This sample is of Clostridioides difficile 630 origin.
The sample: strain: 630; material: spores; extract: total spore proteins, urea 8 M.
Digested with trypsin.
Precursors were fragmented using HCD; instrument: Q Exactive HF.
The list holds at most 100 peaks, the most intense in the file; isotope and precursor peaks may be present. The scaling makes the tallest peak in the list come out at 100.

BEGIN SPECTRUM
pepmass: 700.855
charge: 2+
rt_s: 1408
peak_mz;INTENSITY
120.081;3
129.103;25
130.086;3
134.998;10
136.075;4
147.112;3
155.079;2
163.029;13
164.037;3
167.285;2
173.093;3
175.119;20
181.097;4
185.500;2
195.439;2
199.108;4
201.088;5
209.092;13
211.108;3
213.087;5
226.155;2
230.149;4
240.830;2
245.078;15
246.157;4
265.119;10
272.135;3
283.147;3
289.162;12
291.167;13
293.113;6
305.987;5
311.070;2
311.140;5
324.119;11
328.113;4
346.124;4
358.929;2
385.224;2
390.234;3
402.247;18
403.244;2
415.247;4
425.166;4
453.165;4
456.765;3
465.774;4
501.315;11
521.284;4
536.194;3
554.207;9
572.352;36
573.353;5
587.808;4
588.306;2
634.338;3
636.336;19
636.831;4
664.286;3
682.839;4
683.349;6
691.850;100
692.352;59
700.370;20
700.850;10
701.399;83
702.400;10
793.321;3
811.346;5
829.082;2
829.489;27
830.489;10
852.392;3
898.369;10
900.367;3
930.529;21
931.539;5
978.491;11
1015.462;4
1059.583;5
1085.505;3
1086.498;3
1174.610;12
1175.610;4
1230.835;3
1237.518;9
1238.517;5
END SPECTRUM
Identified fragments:
y(1) +R 175.119
y(2) +N 289.162
y(3) +I 402.247
y(4) +V 501.315
y(5) +A 572.352
y(7) +KE 829.489
y(7)^2 415.247
y(8)^2 +T 465.774
y(9) +E 1059.583
y(10) +D 1174.610
y(10)^2 587.808
y(11)^2 +P 636.336
y(2)-17 272.135
y(3)-17 385.224
y(8)-18^2 456.765
y(9)-18^2 521.284
b(2)-18 209.092
b(3)-18 324.119
b(4)-18 453.165
b(5)-18 554.207
b(7)-18 811.346
a(2) 199.108
precursor-18^2 691.850
int EA-28 173.093
int EA 201.088
int PD 213.087
int TK 230.149
int DE 245.078
int DET-18 328.113
int DET 346.124
y(5)+i 573.353
y(10)^2+i 588.306
precursor-18^2+i 692.352
y(7)+i 830.489
y(10)+i 1175.610
Peptide: EPDETKEAVINR
How sure: 99%
Calculated monoisotopic mass: 1399.6943 Da
Cleavages seen: 10 of 11
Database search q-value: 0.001
Protein match: Electron transfer flavoprotein subunit alpha (etfA3, Q18AQ5)
Position in protein: 168-179
Species: Clostridioides difficile
Termini: one end was not made by the enzyme
Order not shown by the fragments: K6-E7